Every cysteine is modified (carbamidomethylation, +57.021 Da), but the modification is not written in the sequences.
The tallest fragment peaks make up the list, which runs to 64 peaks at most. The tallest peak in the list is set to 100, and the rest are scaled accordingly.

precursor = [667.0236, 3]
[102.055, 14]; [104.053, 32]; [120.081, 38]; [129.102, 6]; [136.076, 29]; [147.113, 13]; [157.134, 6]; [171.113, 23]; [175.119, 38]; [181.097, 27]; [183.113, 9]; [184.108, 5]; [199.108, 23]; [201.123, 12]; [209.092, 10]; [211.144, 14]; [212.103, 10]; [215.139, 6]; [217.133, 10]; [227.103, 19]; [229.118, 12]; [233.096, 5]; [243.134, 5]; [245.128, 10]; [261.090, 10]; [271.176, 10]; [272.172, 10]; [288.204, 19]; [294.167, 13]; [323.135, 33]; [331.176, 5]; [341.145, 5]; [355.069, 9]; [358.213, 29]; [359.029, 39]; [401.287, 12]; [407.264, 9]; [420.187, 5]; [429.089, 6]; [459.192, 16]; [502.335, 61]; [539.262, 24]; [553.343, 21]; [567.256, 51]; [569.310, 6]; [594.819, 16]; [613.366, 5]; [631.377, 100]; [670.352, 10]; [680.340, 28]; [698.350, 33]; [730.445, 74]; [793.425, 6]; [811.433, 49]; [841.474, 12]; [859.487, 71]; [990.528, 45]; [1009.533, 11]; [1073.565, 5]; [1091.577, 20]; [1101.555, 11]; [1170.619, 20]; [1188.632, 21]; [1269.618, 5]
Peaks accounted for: y1 = 175.119; y2 = 288.204; y3 = 401.287; y4 = 502.335; y5 = 631.377; y6 = 730.445; y7 = 859.487; y8 = 990.528; y9 = 1091.577; y10 = 1188.632; y10++ = 594.819; b2 = 227.103; b3 = 341.145; b6 = 698.350; b7 = 811.433; b9 = 1009.533; b11 = 1269.618; y2-NH3 = 271.176; y5-H2O = 613.366; y7-H2O = 841.474; y9-H2O = 1073.565; y10-H2O = 1170.619; b2-H2O = 209.092; b3-H2O = 323.135; b4-H2O = 420.187; b5-H2O = 567.256; b6-H2O = 680.340; b7-H2O = 793.425; a1 = 102.055; a2 = 199.108; a6 = 670.352; internal PN-CO = 184.108; internal EV-CO = 201.123; internal LP = 211.144; internal PN = 212.103; internal TL = 215.139; internal PF-CO = 217.133; internal EV = 229.118; internal TM = 233.096; internal PF = 245.128; internal ME = 261.090; internal PFL = 358.213; internal PTME = 459.192; internal PNPFL = 569.310; M immonium = 104.053; F immonium = 120.081
Putative peptide: EPNPFLLPTMEVETLIR
Match probability: 0.99
Mods: none
Formula: C91H147N21O27S
Mass error: -0.3 ppm
Source protein: KICSTOR complex protein SZT2 (SZT2, Q5T011)
Position in protein: 2718-2734

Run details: Biological source: Homo sapiens. Recorded for this sample: material: kidney tissue; method: LC-MS/MS, Q Exactive HF. The protease here was trypsin. MS2 fragmentation method: HCD.